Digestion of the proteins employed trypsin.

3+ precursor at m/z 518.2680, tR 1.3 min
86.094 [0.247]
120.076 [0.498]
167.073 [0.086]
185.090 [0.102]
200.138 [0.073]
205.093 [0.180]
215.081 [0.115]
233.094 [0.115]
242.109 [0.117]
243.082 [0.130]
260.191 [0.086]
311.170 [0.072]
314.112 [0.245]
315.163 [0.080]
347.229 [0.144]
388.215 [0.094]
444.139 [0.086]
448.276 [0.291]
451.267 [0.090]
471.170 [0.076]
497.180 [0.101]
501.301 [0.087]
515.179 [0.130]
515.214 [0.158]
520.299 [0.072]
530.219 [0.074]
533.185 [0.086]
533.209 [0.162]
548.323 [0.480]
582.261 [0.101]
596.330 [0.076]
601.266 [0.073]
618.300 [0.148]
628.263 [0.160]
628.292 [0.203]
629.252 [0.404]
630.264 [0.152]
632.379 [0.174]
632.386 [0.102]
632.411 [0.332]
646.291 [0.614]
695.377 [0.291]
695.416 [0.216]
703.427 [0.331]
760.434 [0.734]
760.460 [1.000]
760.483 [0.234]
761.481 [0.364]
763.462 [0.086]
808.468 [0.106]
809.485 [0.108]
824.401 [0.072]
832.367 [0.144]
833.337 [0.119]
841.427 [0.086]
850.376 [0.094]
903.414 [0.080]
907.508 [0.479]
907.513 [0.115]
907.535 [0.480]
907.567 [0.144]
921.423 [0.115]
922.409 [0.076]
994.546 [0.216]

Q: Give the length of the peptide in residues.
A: A total of 15 residues.

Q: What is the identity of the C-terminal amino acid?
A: K, lysine.

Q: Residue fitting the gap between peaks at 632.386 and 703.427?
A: Spacing 71.041 -> alanine (A), residue mass 71.037.

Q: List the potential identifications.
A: EMASNIFGAIATSLK
How sure: 99%
Also possible: none close

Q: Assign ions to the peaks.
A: imm L/I (86.094), a2 (233.094), b2-18 (243.082), b3-18 (314.112), y3 (347.229), y4 (448.276), y5-18 (501.301), b5 (533.209), b6-17 (629.252), y6 (632.386), b6 (646.291), y7 (703.427), y8 (760.460), b8-18 (832.367), b8-17 (833.337), b8 (850.376), b9-18 (903.414), y9 (907.535), b9 (921.423)

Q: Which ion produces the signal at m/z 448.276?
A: You are looking at y4 at m/z 448.276, which corresponds to the last 4 residues (TSLK), charge 1+.

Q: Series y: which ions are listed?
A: y3, y4, y6, y7, y8 and y9.

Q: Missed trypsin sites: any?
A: None present.

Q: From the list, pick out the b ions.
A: b5, b6, b8 and b9.